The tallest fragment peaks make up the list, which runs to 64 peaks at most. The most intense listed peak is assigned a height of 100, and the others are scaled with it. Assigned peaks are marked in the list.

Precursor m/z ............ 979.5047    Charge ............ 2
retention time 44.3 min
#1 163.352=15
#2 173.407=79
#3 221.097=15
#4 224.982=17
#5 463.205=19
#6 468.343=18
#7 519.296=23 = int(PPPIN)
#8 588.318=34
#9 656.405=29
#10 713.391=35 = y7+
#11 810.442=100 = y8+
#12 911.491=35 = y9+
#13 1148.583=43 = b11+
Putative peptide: FSGFGNPVQITPPPINSVS
Confidence in the match: tentative, 60%
Neutral mass: 1956.995 Da

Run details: Species: Ferrimicrobium acidiphilum DSM 19497. The sample: strain: DSM 19497; material: cells. Protein cleavage by trypsin. Mass spectrometer: Orbitrap Fusion. Fragmentation method: HCD.